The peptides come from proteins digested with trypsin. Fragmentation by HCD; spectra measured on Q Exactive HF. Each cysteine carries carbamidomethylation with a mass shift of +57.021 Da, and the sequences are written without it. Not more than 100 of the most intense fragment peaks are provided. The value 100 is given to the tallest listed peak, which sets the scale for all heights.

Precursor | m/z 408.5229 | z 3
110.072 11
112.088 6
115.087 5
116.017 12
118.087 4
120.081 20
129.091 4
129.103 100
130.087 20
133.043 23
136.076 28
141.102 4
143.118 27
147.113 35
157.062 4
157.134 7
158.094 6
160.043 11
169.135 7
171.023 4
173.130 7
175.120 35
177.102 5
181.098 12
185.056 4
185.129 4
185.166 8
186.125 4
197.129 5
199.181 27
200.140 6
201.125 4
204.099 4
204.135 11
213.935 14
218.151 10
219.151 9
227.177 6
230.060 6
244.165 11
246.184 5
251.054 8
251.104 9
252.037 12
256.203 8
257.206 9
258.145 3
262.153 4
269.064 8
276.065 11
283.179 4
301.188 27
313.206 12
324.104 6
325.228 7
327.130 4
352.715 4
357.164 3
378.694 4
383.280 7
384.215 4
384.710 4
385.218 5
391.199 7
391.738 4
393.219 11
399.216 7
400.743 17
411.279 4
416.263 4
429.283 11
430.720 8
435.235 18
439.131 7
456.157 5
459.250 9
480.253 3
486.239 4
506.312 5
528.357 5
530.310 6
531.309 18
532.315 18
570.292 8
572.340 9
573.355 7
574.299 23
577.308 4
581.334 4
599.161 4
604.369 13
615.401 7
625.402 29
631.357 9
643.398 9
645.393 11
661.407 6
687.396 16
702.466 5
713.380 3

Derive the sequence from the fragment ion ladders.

From precursor m/z 408.5229 and charge 3+, the neutral mass comes to 1222.547 Da.

y ladder, starting at 19.018 for water plus a proton, read from the C-terminus:
y1 147.113: +128.095 = K
y2 204.135: +57.022 = G
y3 301.188: +97.053 = P
y4 429.283: +128.095 = K
y5 528.357: +99.074 = V
y6 625.402: +97.045 = P
Spacing between the final y ion and MH+: 598.15 = an open gap

Take a proton (1.007) as the start and read the b series from the N-terminus:
b2 276.065: +275.058 = tentatively C(+57.02) + D, order unknown
b3 439.131: +163.066 = Y
b4 599.161: +160.030 = C(+57.02)

Combined: <gap 275.058>YCPVKPGK. These steps give only the mass of each gap.

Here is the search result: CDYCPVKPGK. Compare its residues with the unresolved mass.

275.058: C(+57.02)D, 275.058 by calculation
The peptide's calculated mass is 1222.547 Da.

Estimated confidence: 0.99
Fragment ions:
y1-H2O	129.103
y1	147.113
y6	625.402
immonium Y	136.076
y3	301.188
a1	133.043
y1-NH3	130.087
y6^2	313.206
y4	429.283
b2	276.065
y7^2	393.219
y2	204.135
b3	439.131
y5	528.357
b4	599.161
y2-H2O	186.125
y3-H2O	283.179
y7-NH3^2	384.710